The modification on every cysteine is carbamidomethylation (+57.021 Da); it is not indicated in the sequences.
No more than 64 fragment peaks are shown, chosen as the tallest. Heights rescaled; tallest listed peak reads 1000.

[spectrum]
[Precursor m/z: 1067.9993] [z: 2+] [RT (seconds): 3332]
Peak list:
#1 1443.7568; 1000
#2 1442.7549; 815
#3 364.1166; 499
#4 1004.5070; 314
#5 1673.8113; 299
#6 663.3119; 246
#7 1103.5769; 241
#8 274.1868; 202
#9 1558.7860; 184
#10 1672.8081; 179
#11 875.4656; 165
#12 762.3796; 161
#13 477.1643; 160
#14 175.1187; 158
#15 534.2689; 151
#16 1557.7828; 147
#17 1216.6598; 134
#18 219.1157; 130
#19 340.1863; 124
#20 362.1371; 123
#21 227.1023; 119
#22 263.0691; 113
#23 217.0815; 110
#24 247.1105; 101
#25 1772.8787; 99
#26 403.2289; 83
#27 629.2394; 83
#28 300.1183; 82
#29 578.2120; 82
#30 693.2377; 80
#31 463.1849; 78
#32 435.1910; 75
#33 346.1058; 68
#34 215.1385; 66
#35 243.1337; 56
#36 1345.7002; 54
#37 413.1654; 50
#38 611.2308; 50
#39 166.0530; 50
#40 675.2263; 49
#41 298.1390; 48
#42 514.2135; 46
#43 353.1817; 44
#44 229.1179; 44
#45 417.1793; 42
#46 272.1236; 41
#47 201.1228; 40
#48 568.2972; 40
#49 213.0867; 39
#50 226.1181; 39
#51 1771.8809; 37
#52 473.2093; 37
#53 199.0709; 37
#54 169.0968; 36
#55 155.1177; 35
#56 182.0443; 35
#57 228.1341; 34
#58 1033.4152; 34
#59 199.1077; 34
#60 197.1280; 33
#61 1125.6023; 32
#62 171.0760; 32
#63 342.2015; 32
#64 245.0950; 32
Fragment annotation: y12 M+1 1443.7568 | y12 1442.7549 | b3 364.1166 | y8 1004.5070 | y14 M+1 1673.8113 | y5 663.3119 | y9 1103.5769 | y2 274.1868 | y13 M+1 1558.7860 | y14 1672.8081 | y7 875.4656 | y6 762.3796 | internal-DM[Oxidation]VD 477.1643 | y1 175.1187 | y4 534.2689 | y13 1557.7828 | y10 1216.6598 | internal-M[Oxidation]V-CO 219.1157 | internal-PEL 340.1863 | internal-DM[Oxidation]V 362.1371 | internal-PE 227.1023 | internal-DM[Oxidation] 263.0691 | b2 217.0815 | internal-M[Oxidation]V 247.1105 | y3 403.2289 | b6-CH4SO 629.2394 | b3-CH4SO 300.1183 | b5 578.2120 | b6 693.2377 | b4 463.1849 | a4 435.1910 | b3-H2O 346.1058 | internal-EL-CO 215.1385 | internal-EL 243.1337 | y11 1345.7002 | b6-H2O 675.2263 | b5-CH4SO 514.2135 | internal-VE 229.1179 | internal-VE-CO 201.1228 | internal-PELVE 568.2972 | internal-DP 213.0867 | y15 1771.8809 | b2-H2O 199.0709 | internal-PE-CO 199.1077 | internal-ELV 342.2015
Peptide: TDM[Oxidation]VDDPELVELVEMEVR
Estimated probability: 99%
Alternatives: none found
Formula: C89H147N21O35S2 | Calculated monoisotopic mass: 2133.9810 Da | Precursor mass error: +1.4 ppm | Matched intensity: 90% | Bond coverage: 16 of 17 | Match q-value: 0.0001 | Taxon: Coprothermobacter proteolyticus | Observed mass: 2133.984 Da | Order taken from the database: T1-D2

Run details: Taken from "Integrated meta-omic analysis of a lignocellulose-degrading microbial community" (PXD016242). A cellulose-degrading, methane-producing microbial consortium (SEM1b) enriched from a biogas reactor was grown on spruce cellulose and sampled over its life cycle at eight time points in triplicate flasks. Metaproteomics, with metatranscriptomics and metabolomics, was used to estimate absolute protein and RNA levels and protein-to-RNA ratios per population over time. The sample: organism: SEM1b microbial consortium (Ruminiclostridium thermocellum, Coprothermobacter proteolyticus, Methanothermobacter thermautotrophicus and others); material: cells from culture; medium: spruce cellulose medium; time: 13 h. The protein sample was treated with trypsin for digestion. MS/MS on Q Exactive, fragmentation by HCD.